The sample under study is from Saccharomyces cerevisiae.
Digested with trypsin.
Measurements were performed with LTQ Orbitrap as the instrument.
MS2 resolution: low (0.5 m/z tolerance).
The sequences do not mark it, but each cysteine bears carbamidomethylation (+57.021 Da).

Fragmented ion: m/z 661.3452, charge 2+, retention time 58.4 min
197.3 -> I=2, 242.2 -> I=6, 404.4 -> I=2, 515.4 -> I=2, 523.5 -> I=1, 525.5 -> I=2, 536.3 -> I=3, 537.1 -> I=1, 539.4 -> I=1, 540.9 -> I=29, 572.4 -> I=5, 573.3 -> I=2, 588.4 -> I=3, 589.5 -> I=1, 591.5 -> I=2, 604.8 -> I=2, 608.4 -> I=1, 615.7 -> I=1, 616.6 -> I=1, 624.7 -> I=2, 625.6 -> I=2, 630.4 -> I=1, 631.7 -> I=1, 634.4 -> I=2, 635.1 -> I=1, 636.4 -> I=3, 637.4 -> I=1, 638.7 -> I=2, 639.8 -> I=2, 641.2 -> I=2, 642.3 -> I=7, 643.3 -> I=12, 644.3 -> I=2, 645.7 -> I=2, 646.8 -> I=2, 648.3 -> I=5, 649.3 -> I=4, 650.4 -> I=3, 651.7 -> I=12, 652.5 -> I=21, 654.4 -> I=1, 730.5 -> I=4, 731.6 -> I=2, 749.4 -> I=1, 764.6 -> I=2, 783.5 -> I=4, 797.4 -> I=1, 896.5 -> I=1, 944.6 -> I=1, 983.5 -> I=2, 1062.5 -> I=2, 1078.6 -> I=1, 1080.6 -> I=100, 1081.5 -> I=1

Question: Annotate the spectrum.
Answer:
y9+	1080.6
y9++	540.9
prec-H2O++	652.5
b2+	242.2
y6+	783.5
y5-H2O+	636.4
b10++	588.4
y9+ 13C	1081.5

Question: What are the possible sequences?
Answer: LKPSIEEFCAK
Conf.: high

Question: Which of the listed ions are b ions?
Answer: b2 and b10.

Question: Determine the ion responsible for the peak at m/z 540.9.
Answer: mz=540.9; ion=y9++; description=the last 9 residues (PSIEEFCAK), charge 2+

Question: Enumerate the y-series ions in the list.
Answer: y6 and y9.